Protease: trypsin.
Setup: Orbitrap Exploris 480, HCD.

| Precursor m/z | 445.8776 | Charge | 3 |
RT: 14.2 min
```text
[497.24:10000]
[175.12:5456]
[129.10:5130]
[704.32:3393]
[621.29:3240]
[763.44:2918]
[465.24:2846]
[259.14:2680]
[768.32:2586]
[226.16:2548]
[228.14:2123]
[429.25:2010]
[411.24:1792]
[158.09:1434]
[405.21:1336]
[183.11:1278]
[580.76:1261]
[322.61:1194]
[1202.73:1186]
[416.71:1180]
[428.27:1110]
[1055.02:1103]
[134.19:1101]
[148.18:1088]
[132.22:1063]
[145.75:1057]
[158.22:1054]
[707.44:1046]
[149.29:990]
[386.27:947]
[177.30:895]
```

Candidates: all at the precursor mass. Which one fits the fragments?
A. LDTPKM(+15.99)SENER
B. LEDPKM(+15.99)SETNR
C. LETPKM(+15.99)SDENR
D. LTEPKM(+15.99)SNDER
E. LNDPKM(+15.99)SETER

E, peptide LNDPKM(+15.99)SETER. Compare the matched b and y ions: 1 for A, 1 for B, 1 for C, 1 for D and 6 for E.

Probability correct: 0.99
Fragment ions:
175.12 y1
405.21 y3
621.29 y5
768.32 y6
497.24 y8^2
228.14 b2
158.09 y1-NH3
704.32 y6-CH4SO
465.24 y8-CH4SO^2